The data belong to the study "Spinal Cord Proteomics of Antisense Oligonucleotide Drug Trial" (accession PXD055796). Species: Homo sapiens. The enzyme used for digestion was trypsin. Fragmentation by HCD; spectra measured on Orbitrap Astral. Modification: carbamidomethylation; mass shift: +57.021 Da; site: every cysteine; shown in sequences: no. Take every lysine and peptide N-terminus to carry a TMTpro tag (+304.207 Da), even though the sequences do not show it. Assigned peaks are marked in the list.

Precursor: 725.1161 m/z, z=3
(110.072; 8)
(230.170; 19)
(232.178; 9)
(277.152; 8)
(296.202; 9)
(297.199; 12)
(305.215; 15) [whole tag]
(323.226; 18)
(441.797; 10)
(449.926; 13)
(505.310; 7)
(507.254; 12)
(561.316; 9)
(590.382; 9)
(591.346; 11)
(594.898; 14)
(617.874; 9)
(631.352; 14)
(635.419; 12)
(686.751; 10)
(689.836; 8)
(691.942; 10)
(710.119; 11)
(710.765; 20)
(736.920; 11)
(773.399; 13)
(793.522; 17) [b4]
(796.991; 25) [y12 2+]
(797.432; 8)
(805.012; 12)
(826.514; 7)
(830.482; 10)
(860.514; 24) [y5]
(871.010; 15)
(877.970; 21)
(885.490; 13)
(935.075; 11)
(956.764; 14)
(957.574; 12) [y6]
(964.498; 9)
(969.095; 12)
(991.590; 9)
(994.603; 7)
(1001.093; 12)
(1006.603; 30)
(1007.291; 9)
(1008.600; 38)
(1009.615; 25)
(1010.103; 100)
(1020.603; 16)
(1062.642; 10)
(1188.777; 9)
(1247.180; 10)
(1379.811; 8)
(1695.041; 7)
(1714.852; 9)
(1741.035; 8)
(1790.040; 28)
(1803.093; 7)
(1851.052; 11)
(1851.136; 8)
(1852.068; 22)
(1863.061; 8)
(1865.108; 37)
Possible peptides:
* YLIVVRPAPPPSQK, high
Modified residues: only the fixed ones; Formula: C90[13C]14H171N21[15N]4O24; Precursor mass error: -0.7 ppm; Bonds covered: 4 of 13; Source protein: Target of Nesh-SH3 (ABI3BP, Q7Z7G0); Residues: 92-105; Precursor neutral mass: 2172.326 Da